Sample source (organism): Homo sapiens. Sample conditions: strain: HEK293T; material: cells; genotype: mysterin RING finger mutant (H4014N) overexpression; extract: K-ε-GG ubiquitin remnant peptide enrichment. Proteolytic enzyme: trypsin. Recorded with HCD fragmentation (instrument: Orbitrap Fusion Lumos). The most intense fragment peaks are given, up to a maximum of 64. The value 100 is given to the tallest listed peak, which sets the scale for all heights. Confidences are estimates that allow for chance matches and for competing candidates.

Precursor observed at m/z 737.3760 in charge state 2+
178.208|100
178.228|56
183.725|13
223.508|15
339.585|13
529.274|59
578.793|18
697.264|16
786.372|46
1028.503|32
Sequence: GLFQK(+114.04)EQPAGER
Estimated confidence: 90%
Explained intensity: 42%; Backbone bonds with an ion: 4 of 11; Protein: Transmembrane 7 superfamily member 3 (TM7SF3, Q9NS93); Organism: Homo sapiens; Neutral mass: 1472.737 Da; Order not shown by the fragments: G1-F3, E6-Q7, P8-R12
Marked peaks:
mz,ion
529.274,y5
578.793,y9²⁺
786.372,y7
1028.503,y8